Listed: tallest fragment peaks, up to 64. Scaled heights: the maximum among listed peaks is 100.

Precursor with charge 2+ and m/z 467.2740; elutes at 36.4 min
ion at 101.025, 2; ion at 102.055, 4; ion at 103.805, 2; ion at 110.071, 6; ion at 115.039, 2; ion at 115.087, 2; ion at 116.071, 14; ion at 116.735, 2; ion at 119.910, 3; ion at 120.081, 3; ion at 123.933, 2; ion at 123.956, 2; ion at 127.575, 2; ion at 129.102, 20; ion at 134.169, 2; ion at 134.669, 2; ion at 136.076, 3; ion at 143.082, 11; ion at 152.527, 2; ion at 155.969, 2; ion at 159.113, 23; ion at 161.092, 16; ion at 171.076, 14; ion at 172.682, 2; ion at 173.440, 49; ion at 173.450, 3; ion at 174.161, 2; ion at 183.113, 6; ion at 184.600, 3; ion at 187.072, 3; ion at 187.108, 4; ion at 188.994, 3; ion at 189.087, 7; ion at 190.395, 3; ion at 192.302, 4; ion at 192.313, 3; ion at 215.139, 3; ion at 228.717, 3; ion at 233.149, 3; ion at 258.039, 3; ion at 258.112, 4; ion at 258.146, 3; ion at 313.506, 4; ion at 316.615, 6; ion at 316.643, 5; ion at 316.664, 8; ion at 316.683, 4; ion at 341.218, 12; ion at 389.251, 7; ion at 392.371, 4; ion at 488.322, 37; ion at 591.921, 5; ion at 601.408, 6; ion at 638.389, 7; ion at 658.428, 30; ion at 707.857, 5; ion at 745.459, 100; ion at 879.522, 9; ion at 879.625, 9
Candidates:
1) STSGIVRTL [secure, 99%]
PTMs: none; Precursor mass error: +4.7 ppm; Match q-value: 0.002; Precursor neutral mass: 932.533 Da; Order not fixed by the main ion series: S1-T2, T8-L9
Ions assigned: 161.092 [a2]; 171.076 [b2-H2O]; 189.087 [b2]; 215.139 [y2-H2O]; 233.149 [y2]; 258.112 [b3-H2O]; 258.146 [int SGI]; 389.251 [y3]; 488.322 [y4]; 601.408 [y5]; 658.428 [y6]; 745.459 [y7]

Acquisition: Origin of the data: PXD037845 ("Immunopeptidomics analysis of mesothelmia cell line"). Sample origin: Homo sapiens. Digestion enzyme: none used. Acquired on Orbitrap Fusion.